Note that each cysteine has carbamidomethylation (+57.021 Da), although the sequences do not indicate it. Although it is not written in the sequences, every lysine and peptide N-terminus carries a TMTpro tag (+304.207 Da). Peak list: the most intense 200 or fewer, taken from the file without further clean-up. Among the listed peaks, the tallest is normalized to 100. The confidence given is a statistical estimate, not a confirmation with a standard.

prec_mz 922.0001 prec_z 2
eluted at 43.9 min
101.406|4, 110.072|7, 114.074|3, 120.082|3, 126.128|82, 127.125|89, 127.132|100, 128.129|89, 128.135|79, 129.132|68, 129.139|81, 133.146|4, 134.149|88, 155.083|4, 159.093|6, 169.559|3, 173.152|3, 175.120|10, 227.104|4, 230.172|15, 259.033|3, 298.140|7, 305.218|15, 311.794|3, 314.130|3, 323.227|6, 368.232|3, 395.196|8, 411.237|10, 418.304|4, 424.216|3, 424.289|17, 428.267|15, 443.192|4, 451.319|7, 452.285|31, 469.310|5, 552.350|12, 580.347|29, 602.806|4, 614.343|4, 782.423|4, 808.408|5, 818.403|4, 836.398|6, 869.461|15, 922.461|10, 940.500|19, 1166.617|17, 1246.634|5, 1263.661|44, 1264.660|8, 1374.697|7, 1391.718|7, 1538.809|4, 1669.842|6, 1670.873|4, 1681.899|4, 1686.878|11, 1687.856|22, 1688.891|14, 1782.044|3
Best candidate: FQPPEAPASWPGVR
Match confidence: 99%
Molecular formula: C80[13C]7H128N20[15N]2O22
Explained intensity: 85%
Cleavages seen: 8 of 13
Organism: Mus musculus
Annotation:
F immonium 120.082
reporter 126.128
reporter 127.125
reporter 127.132
reporter 128.129
reporter 128.135
reporter 129.132
reporter 129.139
reporter 133.146
reporter 134.149
internal PG 155.083
W immonium 159.093
y1 175.120
internal PE 227.104
internal PEA 298.140
cleaved tag 305.218
internal PPEA 395.196
y4-NH3 411.237
a1 424.289
y4 428.267
b1 452.285
a2 552.350
b2 580.347
y5 614.343
y8 869.461
y9 940.500
y11 1166.617
y12-NH3 1246.634
y12 1263.661
y12 iso1 1264.660
y13-NH3 1374.697
y13 1391.718

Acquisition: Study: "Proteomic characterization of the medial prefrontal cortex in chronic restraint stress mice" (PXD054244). The sample analysed here came from Mus musculus. Peptides were produced with trypsin as the protease. Mass spectrometer: Orbitrap Fusion Lumos.